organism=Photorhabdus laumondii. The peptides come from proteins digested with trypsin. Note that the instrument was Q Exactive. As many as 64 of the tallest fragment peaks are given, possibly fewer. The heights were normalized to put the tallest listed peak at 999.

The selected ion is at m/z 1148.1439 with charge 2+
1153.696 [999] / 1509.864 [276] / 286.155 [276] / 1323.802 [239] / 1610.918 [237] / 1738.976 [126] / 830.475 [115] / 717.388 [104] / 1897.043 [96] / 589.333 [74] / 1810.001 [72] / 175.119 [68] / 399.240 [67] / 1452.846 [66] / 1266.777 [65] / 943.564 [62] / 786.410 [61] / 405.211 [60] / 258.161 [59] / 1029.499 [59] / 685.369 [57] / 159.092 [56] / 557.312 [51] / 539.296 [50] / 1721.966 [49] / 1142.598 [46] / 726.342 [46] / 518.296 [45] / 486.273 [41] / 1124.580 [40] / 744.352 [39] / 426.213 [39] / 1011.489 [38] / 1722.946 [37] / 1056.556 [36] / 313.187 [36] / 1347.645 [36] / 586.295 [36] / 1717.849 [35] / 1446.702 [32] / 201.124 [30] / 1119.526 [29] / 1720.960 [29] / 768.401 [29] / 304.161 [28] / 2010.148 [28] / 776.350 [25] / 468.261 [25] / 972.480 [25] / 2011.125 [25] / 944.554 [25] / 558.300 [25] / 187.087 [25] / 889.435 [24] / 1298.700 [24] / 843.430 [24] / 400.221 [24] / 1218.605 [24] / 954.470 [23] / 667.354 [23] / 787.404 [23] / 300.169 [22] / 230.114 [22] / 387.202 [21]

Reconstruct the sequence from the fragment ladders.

The precursor is at m/z 1148.1439, its charge is 2+, and its neutral mass is 2294.273 Da.

y series from the C-terminal end, starting value H2O + H+ (19.018):
y1 175.119: +156.101 = R
y2 304.161: +129.042 = E
y3 405.211: +101.050 = T
y4 518.296: +113.085 = L/I
y5 589.333: +71.037 = A
y6 717.388: +128.055 = Q
y7 830.475: +113.087 = L/I
y8 943.564: +113.089 = L/I
y10 1153.696: +210.132 = perhaps L/I + P (order unknown)
y11 1266.777: +113.081 = L/I
y12 1323.802: +57.025 = G
y13 1452.846: +129.044 = E
y14 1509.864: +57.018 = G
y15 1610.918: +101.054 = T
y16 1738.976: +128.058 = Q
y17 1810.001: +71.025 = A
y18 1897.043: +87.042 = S
From the final y ion to the whole peptide (MH+): 398.24 = an open gap

b ladder from the N-terminus, baseline proton = 1.007:
b2 286.155: +285.148 = perhaps E + R, or V + W (order unknown)
b3 399.240: +113.085 = L/I
b4 486.273: +87.033 = S
b5 557.312: +71.039 = A
b6 685.369: +128.057 = Q
b7 786.410: +101.041 = T
b8 843.430: +57.020 = G
b9 972.480: +129.050 = E
b10 1029.499: +57.019 = G
b11 1142.598: +113.099 = L/I

Partial sequence: [gap 285.148]LSAQTGEGL[gap 210.132]LLQALTER. L is written for L/I.

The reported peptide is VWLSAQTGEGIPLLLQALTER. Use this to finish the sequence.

- VW: calculated 285.148, observed 285.148
- PL: calculated 210.137, observed 210.132
Calculated mass 2294.263 Da; observed 2294.273 Da.

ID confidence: 0.99
Annotation: 159.092: W immonium, 175.119: y1, 201.124: int LS, 230.114: int QT, 258.161: a2, 286.155: b2, 300.169: int WL, 304.161: y2, 313.187: int LQA, 387.202: y3-H2O, 399.240: b3, 400.221: int LSAQ, 405.211: y3, 468.261: b4-H2O, 486.273: b4, 518.296: y4, 539.296: b5-H2O, 557.312: b5, 589.333: y5, 667.354: b6-H2O, 685.369: b6, 717.388: y6, 768.401: b7-H2O, 786.410: b7, 787.404: b7 13C, 830.475: y7, 843.430: b8, 943.564: y8, 944.554: y8 13C, 954.470: b9-H2O, 972.480: b9, 1011.489: b10-H2O, 1029.499: b10, 1124.580: b11-H2O, 1142.598: b11, 1153.696: y10, 1266.777: y11, 1323.802: y12, 1452.846: y13, 1509.864: y14, 1610.918: y15, 1720.960: y16-H2O, 1721.966: y16-NH3, 1722.946: y16-NH3 13C, 1738.976: y16, 1810.001: y17, 1897.043: y18, 2010.148: y19, 2011.125: y19 13C